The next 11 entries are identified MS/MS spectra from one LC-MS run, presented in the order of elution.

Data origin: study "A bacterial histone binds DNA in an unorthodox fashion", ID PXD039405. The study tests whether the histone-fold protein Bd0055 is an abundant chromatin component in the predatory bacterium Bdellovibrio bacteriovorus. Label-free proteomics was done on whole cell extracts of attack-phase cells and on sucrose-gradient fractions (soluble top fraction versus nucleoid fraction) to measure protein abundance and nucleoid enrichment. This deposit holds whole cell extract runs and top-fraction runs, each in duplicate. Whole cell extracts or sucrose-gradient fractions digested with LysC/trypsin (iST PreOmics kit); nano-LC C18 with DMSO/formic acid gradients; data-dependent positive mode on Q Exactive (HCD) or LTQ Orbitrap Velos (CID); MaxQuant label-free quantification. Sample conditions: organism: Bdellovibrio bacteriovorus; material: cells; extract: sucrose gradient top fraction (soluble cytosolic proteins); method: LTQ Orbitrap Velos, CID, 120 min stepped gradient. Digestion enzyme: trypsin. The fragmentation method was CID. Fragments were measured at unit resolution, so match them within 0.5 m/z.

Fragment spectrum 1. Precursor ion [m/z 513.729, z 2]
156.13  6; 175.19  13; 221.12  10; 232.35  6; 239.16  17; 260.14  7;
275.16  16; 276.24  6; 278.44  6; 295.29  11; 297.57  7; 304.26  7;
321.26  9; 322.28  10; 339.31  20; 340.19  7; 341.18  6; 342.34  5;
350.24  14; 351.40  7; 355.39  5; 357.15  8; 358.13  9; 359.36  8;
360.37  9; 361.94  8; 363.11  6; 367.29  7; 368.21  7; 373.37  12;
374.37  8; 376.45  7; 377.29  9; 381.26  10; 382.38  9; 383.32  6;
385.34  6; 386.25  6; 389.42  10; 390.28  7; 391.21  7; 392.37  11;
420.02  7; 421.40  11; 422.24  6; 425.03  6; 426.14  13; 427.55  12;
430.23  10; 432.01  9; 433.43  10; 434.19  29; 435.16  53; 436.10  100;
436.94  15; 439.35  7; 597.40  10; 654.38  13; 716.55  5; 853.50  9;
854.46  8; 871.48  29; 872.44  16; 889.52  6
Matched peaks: 156.13 [y1]; 275.16 [y2-H2O]; 355.39 [b3-H2O]; 373.37 [b3]; 385.34 [y6^2+]; 430.23 [y3]; 436.10 [b7^2+]; 597.40 [b5]; 654.38 [y5]; 853.50 [b7-H2O]; 871.48 [b7]; 872.44 [b7 13C]
Matches: {"KEDHSHHH": "95%"}

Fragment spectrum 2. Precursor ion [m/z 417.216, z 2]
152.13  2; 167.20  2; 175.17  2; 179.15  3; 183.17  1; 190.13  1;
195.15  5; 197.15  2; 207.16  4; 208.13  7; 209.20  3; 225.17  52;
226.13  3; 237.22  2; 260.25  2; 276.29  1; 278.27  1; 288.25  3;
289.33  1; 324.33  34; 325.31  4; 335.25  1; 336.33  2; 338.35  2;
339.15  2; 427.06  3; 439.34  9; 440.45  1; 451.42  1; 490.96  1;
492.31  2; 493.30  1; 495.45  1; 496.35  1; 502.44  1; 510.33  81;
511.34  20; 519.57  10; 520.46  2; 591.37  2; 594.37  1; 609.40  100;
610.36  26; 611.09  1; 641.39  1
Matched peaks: 197.15 [a2]; 207.16 [b2-H2O]; 208.13 [b2-NH3]; 225.17 [b2]; 324.33 [b3]; 338.35 [y2]; 439.34 [y3]; 440.45 [y3 13C]; 510.33 [y4]; 511.34 [y4 13C]; 609.40 [y5]; 610.36 [y5 13C]
Matches: {"SHVATYR": "99%"}

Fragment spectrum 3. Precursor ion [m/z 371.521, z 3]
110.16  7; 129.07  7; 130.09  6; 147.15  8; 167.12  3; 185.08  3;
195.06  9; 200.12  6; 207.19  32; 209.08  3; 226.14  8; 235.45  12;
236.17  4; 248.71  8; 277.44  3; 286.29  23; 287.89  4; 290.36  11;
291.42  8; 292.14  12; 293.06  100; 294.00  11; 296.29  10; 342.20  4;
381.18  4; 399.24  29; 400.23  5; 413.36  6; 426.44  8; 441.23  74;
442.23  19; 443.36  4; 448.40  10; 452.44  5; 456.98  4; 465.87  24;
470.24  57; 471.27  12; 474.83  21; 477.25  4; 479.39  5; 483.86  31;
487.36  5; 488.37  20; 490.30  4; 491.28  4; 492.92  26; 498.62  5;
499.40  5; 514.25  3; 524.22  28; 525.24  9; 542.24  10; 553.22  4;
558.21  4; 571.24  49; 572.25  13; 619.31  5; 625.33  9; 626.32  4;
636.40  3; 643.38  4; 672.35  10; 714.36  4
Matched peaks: 129.07 [y1-H2O]; 147.15 [y1]; 167.12 [a2]; 195.06 [b2]; 200.12 [y3^2+]; 286.29 [y5^2+]; 342.20 [b3]; 381.18 [y3-H2O]; 399.24 [y3]; 400.23 [y3 13C]; 426.44 [b8^2+]; 441.23 [b4]; 442.23 [b4 13C]; 470.24 [y4]; 471.27 [y4 13C]; 474.83 [b9-H2O^2+]; 483.86 [b9^2+]; 488.37 [y9^2+]; 524.22 [b5-H2O]; 525.24 [b5-H2O 13C]; 542.24 [b5]; 571.24 [y5]; 572.25 [y5 13C]; 625.33 [b6-H2O]; 626.32 [b6-H2O 13C]; 643.38 [b6]; 672.35 [y6]; 714.36 [b7]
Matches: {"HGFVTTAHDK": "99%"}

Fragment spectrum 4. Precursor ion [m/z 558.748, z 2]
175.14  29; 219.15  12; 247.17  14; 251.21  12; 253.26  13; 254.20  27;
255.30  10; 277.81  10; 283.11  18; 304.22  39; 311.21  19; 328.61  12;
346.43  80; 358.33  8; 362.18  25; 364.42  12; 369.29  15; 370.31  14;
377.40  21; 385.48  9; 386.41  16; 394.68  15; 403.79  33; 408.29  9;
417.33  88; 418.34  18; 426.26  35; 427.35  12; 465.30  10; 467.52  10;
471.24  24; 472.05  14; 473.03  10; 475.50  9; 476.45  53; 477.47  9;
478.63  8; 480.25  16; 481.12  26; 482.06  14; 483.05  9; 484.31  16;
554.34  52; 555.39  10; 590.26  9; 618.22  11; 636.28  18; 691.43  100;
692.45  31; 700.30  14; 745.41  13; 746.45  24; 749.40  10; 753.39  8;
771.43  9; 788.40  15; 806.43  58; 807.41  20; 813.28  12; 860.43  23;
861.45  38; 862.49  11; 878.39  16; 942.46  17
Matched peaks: 175.14 [y1]; 277.81 [y4^2+]; 283.11 [a2]; 304.22 [y2]; 311.21 [b2]; 346.43 [y5^2+]; 403.79 [y6^2+]; 417.33 [y3]; 418.34 [y3 13C]; 426.26 [b3]; 427.35 [b3 13C]; 554.34 [y4]; 555.39 [y4 13C]; 691.43 [y5]; 692.45 [y5 13C]; 700.30 [b5]; 788.40 [y6-H2O]; 806.43 [y6]; 807.41 [y6 13C]; 942.46 [b7]
Matches: {"M[Oxidation]YDHHLER": "99%"}

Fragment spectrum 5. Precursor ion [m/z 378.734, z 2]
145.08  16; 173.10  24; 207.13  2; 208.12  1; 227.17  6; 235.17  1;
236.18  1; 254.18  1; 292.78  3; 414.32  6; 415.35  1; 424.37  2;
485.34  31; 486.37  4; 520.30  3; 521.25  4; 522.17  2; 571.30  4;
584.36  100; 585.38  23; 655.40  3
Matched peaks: 145.08 [a2]; 173.10 [b2]; 254.18 [b3-H2O]; 292.78 [y6^2+]; 414.32 [y4]; 415.35 [y4 13C]; 485.34 [y5]; 486.37 [y5 13C]; 584.36 [y6]; 585.38 [y6 13C]; 655.40 [y7]
Matches: {"TAVAPAVK": "99%"}

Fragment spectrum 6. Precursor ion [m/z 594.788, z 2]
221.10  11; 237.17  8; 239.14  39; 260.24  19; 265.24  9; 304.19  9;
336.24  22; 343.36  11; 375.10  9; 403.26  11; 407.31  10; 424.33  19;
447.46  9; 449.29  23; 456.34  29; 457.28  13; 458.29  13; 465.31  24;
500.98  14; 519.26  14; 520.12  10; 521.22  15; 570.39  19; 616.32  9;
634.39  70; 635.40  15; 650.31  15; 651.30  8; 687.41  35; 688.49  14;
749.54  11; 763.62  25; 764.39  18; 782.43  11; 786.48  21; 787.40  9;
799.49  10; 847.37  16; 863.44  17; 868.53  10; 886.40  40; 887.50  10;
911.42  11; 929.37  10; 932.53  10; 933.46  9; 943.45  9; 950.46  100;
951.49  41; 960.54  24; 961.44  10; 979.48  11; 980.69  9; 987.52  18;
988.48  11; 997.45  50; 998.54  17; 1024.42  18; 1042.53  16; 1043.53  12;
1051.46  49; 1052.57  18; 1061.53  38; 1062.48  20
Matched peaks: 221.10 [b2-H2O]; 239.14 [b2]; 260.24 [y2]; 407.31 [y3]; 521.22 [y4]; 634.39 [y5]; 635.40 [y5 13C]; 650.31 [b6-H2O]; 749.54 [y6]; 782.43 [b7]; 863.44 [y7]; 911.42 [b8-H2O]; 929.37 [b8]; 950.46 [y8]; 951.49 [y8 13C]; 1024.42 [b9-H2O]; 1042.53 [b9]; 1043.53 [b9 13C]; 1051.46 [y9]; 1052.57 [y9 13C]
Matches: {"HTSNDLNM[Oxidation]LK": "99%"}

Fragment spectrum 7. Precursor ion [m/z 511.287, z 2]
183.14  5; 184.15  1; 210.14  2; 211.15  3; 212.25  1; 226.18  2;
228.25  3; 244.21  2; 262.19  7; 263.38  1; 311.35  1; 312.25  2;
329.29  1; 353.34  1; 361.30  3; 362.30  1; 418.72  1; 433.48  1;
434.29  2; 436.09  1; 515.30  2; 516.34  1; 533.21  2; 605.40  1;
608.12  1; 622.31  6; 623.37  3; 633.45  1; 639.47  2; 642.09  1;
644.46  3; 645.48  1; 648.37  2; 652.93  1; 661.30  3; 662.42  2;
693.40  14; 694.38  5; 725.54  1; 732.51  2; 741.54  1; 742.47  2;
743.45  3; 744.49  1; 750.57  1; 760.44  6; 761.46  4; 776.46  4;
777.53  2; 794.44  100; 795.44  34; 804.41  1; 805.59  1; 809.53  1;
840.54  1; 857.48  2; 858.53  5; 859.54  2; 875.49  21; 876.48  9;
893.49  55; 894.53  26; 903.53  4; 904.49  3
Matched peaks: 211.15 [b2-NH3]; 228.25 [b2]; 262.19 [y2]; 361.30 [y3]; 622.31 [y5]; 623.37 [y5 13C]; 644.46 [b6-NH3]; 645.48 [b6-NH3 13C]; 661.30 [b6]; 662.42 [b6 13C]; 693.40 [y6]; 694.38 [y6 13C]; 742.47 [b7-H2O]; 743.45 [b7-NH3]; 744.49 [b7-NH3 13C]; 760.44 [b7]; 761.46 [b7 13C]; 776.46 [y7-H2O]; 777.53 [y7-H2O 13C]; 794.44 [y7]; 795.44 [y7 13C]; 857.48 [b8-H2O]; 858.53 [b8-NH3]; 859.54 [b8-NH3 13C]; 875.49 [b8]; 893.49 [y8]; 894.53 [y8 13C]
Matches: {"KVTANFVDK": "99%"}

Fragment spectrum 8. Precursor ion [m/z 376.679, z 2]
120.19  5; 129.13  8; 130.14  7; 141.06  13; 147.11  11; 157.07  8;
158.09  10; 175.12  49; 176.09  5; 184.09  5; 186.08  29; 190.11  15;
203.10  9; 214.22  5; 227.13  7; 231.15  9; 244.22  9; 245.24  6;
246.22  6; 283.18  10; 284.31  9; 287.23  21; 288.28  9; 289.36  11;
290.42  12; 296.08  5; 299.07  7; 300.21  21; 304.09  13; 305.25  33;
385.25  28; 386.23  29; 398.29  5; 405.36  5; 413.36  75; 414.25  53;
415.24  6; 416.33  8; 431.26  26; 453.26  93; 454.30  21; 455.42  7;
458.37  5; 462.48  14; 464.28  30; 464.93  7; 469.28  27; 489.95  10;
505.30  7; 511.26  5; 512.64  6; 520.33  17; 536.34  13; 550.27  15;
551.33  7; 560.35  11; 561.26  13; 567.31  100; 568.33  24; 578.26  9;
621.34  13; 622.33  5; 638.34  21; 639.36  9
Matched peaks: 120.19 [immonium F]; 157.07 [y1-H2O]; 158.09 [a3 or y1-NH3]; 175.12 [y1]; 186.08 [b3]; 283.18 [b4-NH3]; 300.21 [b4]; 431.26 [b5]; 453.26 [y3]; 454.30 [y3 13C]; 550.27 [y4-NH3 or a6]; 560.35 [b6-H2O]; 561.26 [b6-NH3]; 567.31 [y4]; 568.33 [y4 13C]; 578.26 [b6]; 621.34 [y5-NH3]; 622.33 [y5-NH3 13C]; 638.34 [y5]; 639.36 [y5 13C]
Matches: {"GGANMFR": "95%"}

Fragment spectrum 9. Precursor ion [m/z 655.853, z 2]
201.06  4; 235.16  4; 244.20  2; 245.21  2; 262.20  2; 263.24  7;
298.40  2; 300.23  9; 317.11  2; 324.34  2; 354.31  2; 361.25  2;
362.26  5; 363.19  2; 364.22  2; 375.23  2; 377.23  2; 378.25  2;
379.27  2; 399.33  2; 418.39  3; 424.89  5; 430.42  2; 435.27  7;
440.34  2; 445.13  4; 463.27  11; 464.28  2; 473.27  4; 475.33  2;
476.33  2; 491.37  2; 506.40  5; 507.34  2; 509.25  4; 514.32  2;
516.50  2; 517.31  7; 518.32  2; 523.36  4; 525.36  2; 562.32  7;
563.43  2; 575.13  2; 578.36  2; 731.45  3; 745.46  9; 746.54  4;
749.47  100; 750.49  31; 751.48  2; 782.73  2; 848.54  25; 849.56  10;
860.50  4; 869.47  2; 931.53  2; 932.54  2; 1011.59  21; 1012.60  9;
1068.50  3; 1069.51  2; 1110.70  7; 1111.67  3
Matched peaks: 201.06 [b2]; 300.23 [b3]; 424.89 [y7^2+]; 435.27 [a4]; 463.27 [b4]; 464.28 [b4 13C]; 523.36 [y4]; 562.32 [b5]; 563.43 [b5 13C]; 731.45 [y6-H2O]; 749.47 [y6]; 750.49 [y6 13C]; 848.54 [y7]; 849.56 [y7 13C]; 1011.59 [y8]; 1012.60 [y8 13C]; 1110.70 [y9]; 1111.67 [y9 13C]
Matches: {"AEVYVPETFKK": "99%"}

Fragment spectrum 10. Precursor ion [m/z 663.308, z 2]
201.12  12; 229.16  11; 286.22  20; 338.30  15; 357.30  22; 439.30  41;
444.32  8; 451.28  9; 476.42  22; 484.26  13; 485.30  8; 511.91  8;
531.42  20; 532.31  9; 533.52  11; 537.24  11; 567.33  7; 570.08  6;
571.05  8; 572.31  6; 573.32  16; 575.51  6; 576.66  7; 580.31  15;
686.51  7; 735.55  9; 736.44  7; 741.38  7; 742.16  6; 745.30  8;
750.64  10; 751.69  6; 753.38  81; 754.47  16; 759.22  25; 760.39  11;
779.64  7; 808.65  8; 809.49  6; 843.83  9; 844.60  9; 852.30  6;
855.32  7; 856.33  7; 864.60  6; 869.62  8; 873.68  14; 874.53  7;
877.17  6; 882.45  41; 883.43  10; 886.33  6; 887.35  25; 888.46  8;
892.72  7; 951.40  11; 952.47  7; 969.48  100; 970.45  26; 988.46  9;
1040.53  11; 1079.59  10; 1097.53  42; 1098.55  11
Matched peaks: 201.12 [a2]; 229.16 [b2]; 286.22 [b3]; 338.30 [y2]; 357.30 [b4]; 439.30 [y3]; 444.32 [b5]; 476.42 [y7-H2O^2+]; 567.33 [y4]; 573.32 [b6]; 741.38 [b7-H2O]; 753.38 [y5]; 754.47 [y5 13C]; 759.22 [b7]; 760.39 [b7 13C]; 882.45 [y6]; 883.43 [y6 13C]; 887.35 [b8]; 888.46 [b8 13C]; 969.48 [y7]; 988.46 [b9]; 1040.53 [y8]; 1097.53 [y9]; 1098.55 [y9 13C]
Matches: {"DLGASEWQTYR": "99%"}

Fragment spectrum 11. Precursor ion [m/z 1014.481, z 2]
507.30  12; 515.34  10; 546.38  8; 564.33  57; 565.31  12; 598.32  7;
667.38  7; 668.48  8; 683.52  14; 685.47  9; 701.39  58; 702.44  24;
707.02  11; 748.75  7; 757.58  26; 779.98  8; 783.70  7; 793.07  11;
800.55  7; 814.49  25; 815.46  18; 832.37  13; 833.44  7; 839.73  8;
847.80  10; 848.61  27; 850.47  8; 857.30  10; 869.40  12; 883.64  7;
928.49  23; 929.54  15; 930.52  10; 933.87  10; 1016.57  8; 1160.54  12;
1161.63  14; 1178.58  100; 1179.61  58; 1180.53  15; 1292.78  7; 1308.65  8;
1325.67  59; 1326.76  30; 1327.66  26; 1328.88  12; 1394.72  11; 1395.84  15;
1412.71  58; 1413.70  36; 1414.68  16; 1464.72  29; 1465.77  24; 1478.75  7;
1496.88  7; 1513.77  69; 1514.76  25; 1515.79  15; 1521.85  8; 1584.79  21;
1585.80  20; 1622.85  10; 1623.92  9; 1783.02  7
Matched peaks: 507.30 [y4]; 515.34 [b5]; 546.38 [y5-H2O]; 564.33 [y5]; 565.31 [y5 13C]; 598.32 [b6-H2O]; 685.47 [b7-H2O]; 701.39 [y6]; 702.44 [y6 13C]; 707.02 [y12^2+]; 757.58 [y13^2+]; 793.07 [y14^2+]; 814.49 [y7]; 832.37 [b8-H2O]; 850.47 [b8]; 857.30 [y15^2+]; 928.49 [y8]; 929.54 [y8 13C]; 1160.54 [y10-H2O]; 1161.63 [y10-NH3]; 1178.58 [y10]; 1179.61 [y10 13C]; 1308.65 [y11-NH3]; 1325.67 [y11]; 1326.76 [y11 13C]; 1327.66 [b12]; 1394.72 [y12-H2O]; 1412.71 [y12]; 1413.70 [y12 13C]; 1464.72 [b13]; 1465.77 [b13 13C]; 1513.77 [y13]; 1514.76 [y13 13C]; 1521.85 [b14]; 1584.79 [y14]; 1585.80 [y14 13C]; 1622.85 [b15]; 1623.92 [b15 13C]
Matches: {"DLSQATSFYSNLHGTC[Carbamidomethyl]VK": "99%"}